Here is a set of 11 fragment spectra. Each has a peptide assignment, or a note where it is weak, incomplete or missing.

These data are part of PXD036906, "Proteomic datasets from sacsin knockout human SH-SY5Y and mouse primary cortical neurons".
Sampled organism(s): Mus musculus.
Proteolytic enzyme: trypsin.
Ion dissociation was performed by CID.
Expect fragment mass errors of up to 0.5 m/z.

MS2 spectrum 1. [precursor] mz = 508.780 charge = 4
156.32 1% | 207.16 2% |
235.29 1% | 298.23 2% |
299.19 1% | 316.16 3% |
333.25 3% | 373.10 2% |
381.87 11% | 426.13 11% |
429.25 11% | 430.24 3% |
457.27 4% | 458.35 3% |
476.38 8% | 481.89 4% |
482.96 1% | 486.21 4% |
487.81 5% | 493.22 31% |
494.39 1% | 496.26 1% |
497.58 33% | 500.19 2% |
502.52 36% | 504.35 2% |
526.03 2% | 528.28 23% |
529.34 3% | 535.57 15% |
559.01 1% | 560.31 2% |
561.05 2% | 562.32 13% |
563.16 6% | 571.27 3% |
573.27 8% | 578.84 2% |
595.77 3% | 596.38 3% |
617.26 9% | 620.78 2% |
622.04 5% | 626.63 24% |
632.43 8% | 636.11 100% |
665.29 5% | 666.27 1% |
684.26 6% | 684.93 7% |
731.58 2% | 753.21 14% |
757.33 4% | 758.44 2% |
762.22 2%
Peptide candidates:
#1 [TMT6plex]-EVLADRPLFPHVLC[Carbamidomethyl]H (prob. 99%)
Protein: Heterogeneous nuclear ribonucleoprotein U (Hnrnpu, Q8VEK3); Protein positions: 413-427; Taxon: Mus musculus; Termini: one end was not made by the enzyme
Peak labels:
* 636.11 = b9^2
* 502.52 = b11^3
* 626.63 = b14^3
* 528.28 = y4
* 535.57 = b12^3
* 753.21 = b11^2
* 562.32 = b8^2
* 426.13 = y10^3
* 381.87 = y6^2
* 429.25 = y3
* 573.27 = b13^3
* 665.29 = y5
* 757.33 = b5
* 529.34 = y4+i
* 316.16 = y2
* 571.27 = b3
* 731.58 = y12^2
* 762.22 = y6
* 560.31 = y9^2
* 758.44 = b5+i
* 666.27 = y5+i

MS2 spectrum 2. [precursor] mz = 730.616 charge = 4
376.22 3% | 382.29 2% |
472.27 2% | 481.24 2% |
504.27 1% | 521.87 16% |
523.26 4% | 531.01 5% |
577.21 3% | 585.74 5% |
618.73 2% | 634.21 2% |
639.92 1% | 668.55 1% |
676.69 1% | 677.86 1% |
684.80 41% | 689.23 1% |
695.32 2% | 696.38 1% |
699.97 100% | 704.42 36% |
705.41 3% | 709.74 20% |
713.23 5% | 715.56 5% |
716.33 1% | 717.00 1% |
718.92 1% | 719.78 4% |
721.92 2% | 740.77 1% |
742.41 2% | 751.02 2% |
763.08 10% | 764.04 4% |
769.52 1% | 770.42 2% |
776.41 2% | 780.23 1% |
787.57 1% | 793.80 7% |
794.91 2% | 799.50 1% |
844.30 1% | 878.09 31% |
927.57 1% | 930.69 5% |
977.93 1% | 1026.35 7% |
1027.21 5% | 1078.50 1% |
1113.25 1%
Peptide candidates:
#1 [TMT6plex]-YAIGEPTVPSTLAEEFTYNPFM[Carbamidomethyl]R (prob. 25%)
Peak labels:
* 521.87 = b8-H2O^2
* 930.69 = y15^2
* 577.21 = b3

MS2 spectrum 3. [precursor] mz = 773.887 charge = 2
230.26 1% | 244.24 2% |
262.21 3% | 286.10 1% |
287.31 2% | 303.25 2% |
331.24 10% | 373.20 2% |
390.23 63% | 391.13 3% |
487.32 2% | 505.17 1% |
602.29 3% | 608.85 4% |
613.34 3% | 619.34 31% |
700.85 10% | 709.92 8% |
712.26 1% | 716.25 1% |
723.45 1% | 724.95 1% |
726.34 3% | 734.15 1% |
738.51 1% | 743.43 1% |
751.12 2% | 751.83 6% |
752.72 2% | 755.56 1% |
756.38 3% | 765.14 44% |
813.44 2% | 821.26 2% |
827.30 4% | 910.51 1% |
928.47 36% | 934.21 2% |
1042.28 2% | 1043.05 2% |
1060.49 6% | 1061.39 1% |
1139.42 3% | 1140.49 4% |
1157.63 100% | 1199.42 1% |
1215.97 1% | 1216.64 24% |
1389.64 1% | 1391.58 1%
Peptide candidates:
#1 [TMT6plex]-TPGQLSDNN[Deamidated]SRQ (prob. 99%)
Protein: Vacuolar protein sorting-associated protein 26B (Vps26b, Q8C0E2); Protein positions: 325-336; Taxon: Mus musculus
Peak labels:
* 1157.63 = b9
* 390.23 = y3
* 765.14 = precursor-H2O^2
* 928.47 = b7
* 619.34 = y5
* 1216.64 = y11
* 331.24 = b1
* 700.85 = b11^2
* 608.85 = y11^2
* 1140.49 = b9-NH3
* 602.29 = y5-NH3
* 726.34 = b5
* 391.13 = y3+i
* 1139.42 = b9-H2O
* 613.34 = b4
* 373.20 = y3-NH3
* 821.26 = y7
* 813.44 = b6
* 910.51 = b7-H2O

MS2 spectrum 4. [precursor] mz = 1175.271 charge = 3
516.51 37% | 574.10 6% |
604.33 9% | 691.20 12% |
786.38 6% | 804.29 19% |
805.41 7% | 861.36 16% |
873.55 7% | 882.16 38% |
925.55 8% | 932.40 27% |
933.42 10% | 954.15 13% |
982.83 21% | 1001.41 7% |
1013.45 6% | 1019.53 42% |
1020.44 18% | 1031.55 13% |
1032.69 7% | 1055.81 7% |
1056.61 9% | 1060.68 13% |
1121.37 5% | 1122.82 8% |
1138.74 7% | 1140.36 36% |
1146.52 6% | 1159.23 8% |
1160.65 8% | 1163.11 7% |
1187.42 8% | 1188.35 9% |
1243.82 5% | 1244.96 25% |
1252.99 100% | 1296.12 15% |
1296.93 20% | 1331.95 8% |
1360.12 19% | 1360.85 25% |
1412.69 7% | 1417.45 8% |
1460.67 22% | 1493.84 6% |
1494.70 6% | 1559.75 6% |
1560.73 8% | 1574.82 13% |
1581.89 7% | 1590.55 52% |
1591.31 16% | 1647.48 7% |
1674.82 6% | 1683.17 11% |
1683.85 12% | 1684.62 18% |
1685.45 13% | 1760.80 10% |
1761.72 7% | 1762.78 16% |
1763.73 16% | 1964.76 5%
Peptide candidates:
#1 [TMT6plex]-NPYSLGASPAGPAFGGSPATSMEDASEVIRK[TMT6plex] at M+1 (prob. 99%)
Protein: Kinesin-like protein KIF21B (Kif21b, Q9QXL1); Protein positions: 514-544; Taxon: Mus musculus
Peak labels:
* 1252.99 = y23^2
* 1590.55 = y30^2
* 1019.53 = b8
* 882.16 = y14^2 or y25-H2O^3
* 516.51 = y7^2
* 1140.36 = y20^2
* 932.40 = b7
* 1460.67 = y28^2
* 982.83 = y17^2
* 1360.12 = y26^2
* 804.29 = b5
* 1020.44 = b8+i
* 1763.73 = y14+i
* 1762.78 = y14
* 861.36 = b6
* 1296.12 = y24^2
* 1031.55 = y7
* 954.15 = y16^2
* 1060.68 = y30^3
* 691.20 = b4
* 1760.80 = b17
* 933.42 = b7+i
* 604.33 = b3
* 1331.95 = y25^2
* 1187.42 = b10
* 925.55 = y15^2
* 1032.69 = y7+i
* 805.41 = b5+i
* 1761.72 = b17+i
* 873.55 = y5
* 1001.41 = b8-H2O
* 1055.81 = y18^2
* 1412.69 = b13
* 786.38 = b5-H2O
* 1493.84 = y11
* 1146.52 = y8
* 1559.75 = b14
* 1013.45 = y7-H2O
* 1494.70 = y11+i

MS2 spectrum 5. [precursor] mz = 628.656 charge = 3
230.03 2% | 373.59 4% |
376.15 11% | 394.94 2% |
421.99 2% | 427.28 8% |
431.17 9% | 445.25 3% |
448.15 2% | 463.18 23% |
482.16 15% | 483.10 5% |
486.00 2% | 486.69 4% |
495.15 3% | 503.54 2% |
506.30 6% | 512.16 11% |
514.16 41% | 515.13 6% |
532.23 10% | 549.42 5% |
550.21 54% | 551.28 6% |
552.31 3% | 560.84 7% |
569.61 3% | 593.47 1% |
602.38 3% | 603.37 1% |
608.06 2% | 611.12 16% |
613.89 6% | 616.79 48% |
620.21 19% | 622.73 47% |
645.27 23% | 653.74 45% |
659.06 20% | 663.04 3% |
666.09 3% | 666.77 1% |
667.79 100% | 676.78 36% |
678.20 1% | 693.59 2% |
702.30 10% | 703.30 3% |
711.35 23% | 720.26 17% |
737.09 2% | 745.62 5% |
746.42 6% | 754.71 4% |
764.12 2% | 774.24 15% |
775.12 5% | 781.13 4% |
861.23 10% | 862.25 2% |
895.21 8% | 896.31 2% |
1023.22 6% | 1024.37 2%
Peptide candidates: none found

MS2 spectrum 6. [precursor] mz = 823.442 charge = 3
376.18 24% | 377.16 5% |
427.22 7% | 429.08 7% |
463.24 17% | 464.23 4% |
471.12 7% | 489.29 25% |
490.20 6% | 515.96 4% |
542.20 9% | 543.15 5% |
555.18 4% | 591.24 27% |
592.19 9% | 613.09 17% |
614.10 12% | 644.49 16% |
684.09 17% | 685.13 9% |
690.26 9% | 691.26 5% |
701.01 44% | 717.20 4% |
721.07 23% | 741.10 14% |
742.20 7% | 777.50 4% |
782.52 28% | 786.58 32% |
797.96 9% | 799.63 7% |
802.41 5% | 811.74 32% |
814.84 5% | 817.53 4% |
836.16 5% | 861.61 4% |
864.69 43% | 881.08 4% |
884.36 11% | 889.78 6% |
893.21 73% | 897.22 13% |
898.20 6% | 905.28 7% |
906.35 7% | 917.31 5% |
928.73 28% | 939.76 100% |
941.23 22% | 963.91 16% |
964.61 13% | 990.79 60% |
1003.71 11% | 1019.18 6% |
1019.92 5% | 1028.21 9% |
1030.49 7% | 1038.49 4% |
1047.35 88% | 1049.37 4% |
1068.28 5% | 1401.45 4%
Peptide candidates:
#1 [TMT6plex]-N[Deamidated]MAEQIIQEIYSQVQSK[TMT6plex] (prob. 80%)
Peak labels:
* 939.76 = b14^2
* 1047.35 = b16^2
* 701.01 = b10^2
* 782.52 = b11^2
* 591.24 = y3 or y8^2
* 376.18 = y1
* 463.24 = y2
* 644.49 = b9^2
* 897.22 = y13^2
* 1003.71 = b15^2
* 690.26 = y4
* 905.28 = y6
* 1030.49 = b7
* 889.78 = b13^2
* 691.26 = y4+i
* 377.16 = y1+i
* 917.31 = b6
* 881.08 = b13-H2O^2
* 464.23 = y2+i

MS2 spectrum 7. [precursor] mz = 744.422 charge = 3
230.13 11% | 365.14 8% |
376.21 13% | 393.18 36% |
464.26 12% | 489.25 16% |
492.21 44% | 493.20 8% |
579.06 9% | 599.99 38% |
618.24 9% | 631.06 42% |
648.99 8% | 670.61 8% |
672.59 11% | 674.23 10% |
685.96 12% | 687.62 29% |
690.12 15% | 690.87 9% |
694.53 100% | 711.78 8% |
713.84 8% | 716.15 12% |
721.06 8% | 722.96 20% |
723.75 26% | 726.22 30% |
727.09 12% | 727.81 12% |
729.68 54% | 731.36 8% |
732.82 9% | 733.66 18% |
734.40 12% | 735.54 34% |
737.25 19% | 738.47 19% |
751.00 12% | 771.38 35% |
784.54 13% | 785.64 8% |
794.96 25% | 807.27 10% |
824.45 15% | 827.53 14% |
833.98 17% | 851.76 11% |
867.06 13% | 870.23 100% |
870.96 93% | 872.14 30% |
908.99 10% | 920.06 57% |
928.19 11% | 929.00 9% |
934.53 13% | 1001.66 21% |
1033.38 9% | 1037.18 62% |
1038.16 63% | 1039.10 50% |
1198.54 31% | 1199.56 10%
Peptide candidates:
#1 [TMT6plex]-YVPTPFVPYAVQELK[TMT6plex] + a sodium ion in place of a proton (+21.982 Da) (site open) (prob. 90%)
Protein: Glucose 1,6-bisphosphate synthase (Pgm2l1, Q8CAA7); Protein positions: 151-165; Taxon: Mus musculus
Peak labels:
* 870.23 = y13^2
* 920.06 = y14^2
* 492.21 = b2
* 599.99 = y8^2
* 393.18 = b1
* 771.38 = y11^2
* 1198.54 = y8
* 722.96 = y10^2
* 489.25 = y2
* 934.53 = b6
* 376.21 = y1
* 464.26 = a2
* 1199.56 = y8+i
* 732.82 = b11^2
* 1033.38 = b7
* 493.20 = b2+i
* 365.14 = a1
* 713.84 = y10-H2O^2

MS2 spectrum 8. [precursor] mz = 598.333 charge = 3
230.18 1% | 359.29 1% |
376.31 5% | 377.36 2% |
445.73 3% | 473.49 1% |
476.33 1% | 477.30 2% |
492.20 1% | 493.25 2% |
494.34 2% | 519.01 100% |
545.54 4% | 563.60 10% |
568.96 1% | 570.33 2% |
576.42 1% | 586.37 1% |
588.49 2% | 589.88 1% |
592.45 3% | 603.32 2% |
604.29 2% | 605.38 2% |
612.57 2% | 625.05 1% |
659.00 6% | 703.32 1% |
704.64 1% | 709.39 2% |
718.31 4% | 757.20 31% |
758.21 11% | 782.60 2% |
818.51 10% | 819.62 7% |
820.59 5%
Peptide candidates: not identified

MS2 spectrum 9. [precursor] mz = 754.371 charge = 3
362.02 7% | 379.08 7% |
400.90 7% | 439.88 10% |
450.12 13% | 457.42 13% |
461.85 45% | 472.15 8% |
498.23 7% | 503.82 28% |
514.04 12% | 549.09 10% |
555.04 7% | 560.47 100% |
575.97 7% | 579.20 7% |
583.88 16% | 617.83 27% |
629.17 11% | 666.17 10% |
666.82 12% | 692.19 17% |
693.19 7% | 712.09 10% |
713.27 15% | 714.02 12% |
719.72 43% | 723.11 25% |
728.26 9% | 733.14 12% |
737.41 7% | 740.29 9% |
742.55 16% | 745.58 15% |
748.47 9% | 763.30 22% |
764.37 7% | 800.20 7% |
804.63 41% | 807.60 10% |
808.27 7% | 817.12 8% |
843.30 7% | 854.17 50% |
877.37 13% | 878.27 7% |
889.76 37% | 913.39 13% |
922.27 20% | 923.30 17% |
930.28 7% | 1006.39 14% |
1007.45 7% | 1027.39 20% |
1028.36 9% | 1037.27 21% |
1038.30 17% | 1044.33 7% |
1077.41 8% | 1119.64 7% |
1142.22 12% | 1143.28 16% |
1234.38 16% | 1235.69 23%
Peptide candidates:
#1 [TMT6plex]-DSFLADQLDPIYVAYNM[Carbamidomethyl] (prob. 35%)
Peak labels:
* 560.47 = b8^2
* 854.17 = b13^2
* 804.63 = b12^2
* 889.76 = b14^2
* 503.82 = b7^2
* 617.83 = b9^2
* 723.11 = b11^2
* 763.30 = b5
* 1027.39 = y8
* 692.19 = b4
* 1234.38 = b9
* 1006.39 = b7
* 666.17 = b10^2
* 1028.36 = y8+i
* 748.47 = precursor-H2O^3
* 817.12 = y6
* 555.04 = y4
* 579.20 = b3
* 693.19 = b4+i
* 1119.64 = b8
* 764.37 = b5+i
* 800.20 = y6-NH3
* 930.28 = y7
* 1007.45 = b7+i

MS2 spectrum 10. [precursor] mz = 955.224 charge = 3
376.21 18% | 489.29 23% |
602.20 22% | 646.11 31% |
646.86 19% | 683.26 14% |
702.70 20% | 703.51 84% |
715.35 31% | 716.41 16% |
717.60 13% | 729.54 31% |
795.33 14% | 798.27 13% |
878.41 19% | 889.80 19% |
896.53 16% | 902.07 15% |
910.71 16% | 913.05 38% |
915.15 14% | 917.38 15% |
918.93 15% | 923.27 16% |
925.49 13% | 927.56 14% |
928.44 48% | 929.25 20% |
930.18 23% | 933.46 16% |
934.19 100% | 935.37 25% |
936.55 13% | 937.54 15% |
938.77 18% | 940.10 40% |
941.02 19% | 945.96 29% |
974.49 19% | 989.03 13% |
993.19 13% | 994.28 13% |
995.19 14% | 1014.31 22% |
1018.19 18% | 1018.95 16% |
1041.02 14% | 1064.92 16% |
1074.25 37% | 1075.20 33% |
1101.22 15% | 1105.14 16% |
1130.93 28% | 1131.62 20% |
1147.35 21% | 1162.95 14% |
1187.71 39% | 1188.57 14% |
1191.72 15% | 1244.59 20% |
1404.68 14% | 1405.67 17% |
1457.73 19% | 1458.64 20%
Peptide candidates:
#1 [TMT6plex]-K[TMT6plex]LPMFSELPC[Carbamidomethyl]EDQIILLK[TMT6plex] at M+2 (prob. 95%)
Protein: Thyroid hormone receptor alpha (Thra, P63058); Protein positions: 235-252; Taxon: Mus musculus
Peak labels:
* 928.44 = b4
* 1074.25 = b14^2
* 646.11 = b7^2
* 729.54 = y10^2
* 715.35 = y4
* 1130.93 = b15^2
* 489.29 = y2
* 602.20 = y3
* 702.70 = b8^2
* 929.25 = b4+i
* 1458.64 = y10+i
* 1457.73 = y10
* 376.21 = y1
* 1064.92 = b14-H2O^2
* 716.41 = y4+i
* 1404.68 = b8
* 683.26 = b2-NH3

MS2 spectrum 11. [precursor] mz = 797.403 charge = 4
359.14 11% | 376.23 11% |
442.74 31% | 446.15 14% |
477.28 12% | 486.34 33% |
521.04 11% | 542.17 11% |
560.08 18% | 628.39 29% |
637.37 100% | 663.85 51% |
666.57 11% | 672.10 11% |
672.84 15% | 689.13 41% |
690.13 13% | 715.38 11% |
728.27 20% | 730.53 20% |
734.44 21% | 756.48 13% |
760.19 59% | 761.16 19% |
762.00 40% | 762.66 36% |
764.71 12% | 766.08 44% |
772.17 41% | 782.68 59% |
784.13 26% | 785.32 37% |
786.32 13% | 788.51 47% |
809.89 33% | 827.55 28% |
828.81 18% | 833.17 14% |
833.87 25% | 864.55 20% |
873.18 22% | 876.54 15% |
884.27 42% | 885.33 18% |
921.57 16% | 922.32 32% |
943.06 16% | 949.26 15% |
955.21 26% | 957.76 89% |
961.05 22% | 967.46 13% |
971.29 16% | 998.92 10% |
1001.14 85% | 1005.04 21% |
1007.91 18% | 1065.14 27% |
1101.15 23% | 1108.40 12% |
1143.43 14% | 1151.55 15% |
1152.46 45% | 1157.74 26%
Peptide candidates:
#1 [TMT6plex]-ALQDQVSSQSADAQEQVEGLLAENSALR (prob. 90%)
Protein: GRIP1 associated protein 1 (Gripap1, A2AEW8); Protein positions: 308-335; Taxon: Mus musculus
Peak labels:
* 957.76 = y18^2
* 1001.14 = y19^2
* 760.19 = y7
* 1152.46 = y22^2
* 884.27 = b6
* 689.13 = y6
* 785.32 = b5
* 922.32 = y17^2
* 1065.14 = y20^2
* 1157.74 = b20^2
* 1101.15 = b19^2
* 873.18 = y8
* 864.55 = y16^2
* 761.16 = y7+i
* 560.08 = y5
* 885.33 = b6+i
* 1007.91 = b17^2
* 828.81 = y15^2
* 971.29 = b7
* 446.15 = y4
* 690.13 = y6+i
* 786.32 = b5+i
* 764.71 = y14^2
* 1108.40 = y21^2
* 542.17 = b3
* 359.14 = y3
* 998.92 = b17-H2O^2